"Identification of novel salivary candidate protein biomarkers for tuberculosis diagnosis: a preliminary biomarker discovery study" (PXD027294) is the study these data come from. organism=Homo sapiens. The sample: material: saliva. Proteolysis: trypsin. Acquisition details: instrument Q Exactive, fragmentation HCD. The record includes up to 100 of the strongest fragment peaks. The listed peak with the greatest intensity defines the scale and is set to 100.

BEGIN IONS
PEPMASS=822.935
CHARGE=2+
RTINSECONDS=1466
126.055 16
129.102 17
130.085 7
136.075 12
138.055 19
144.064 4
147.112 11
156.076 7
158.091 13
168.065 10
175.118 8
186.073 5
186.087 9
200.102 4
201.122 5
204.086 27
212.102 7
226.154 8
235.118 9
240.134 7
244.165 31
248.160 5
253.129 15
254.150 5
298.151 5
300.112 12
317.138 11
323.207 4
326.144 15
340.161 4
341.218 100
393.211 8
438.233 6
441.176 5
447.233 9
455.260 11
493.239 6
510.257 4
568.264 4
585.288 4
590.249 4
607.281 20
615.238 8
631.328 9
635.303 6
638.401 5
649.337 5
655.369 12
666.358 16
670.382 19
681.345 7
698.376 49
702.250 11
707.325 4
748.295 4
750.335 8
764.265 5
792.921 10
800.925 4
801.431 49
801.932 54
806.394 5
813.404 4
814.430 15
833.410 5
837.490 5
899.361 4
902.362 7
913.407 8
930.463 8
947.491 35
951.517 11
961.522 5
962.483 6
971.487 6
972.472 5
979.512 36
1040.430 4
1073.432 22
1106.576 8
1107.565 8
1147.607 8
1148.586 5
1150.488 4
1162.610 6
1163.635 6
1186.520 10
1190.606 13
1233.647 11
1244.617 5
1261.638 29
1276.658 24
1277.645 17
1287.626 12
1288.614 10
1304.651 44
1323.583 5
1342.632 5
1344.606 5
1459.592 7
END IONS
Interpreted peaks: 147.112 -> y1; 244.165 -> y2; 341.218 -> y3; 455.260 -> y4; 666.358 -> y6; 947.491 -> y9; 317.138 -> b2; 585.288 -> b4; 698.376 -> b5; 979.512 -> b8; 1190.606 -> b10; 1304.651 -> b11; 129.102 -> y1-H2O; 130.085 -> y1-NH3; 226.154 -> y2-H2O; 323.207 -> y3-H2O; 438.233 -> y4-NH3; 833.410 -> y8-NH3; 930.463 -> y9-NH3; 300.112 -> b2-NH3; 568.264 -> b4-NH3; 681.345 -> b5-NH3; 962.483 -> b8-NH3; 1287.626 -> b11-NH3; 670.382 -> a5; 951.517 -> a8; 1162.610 -> a10; 1276.658 -> a11; 326.144 -> int. PNN; 493.239 -> int. PPSPN; 607.281 -> int. PPSPNN
Top candidate: C[+57.0215]RPK[+43.0058]LPPSPNNPPK (prob. 0.90)
Calculated monoisotopic mass: 1643.8566 Da
Explained intensity: 46%
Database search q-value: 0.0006
Precursor neutral mass: 1643.855 Da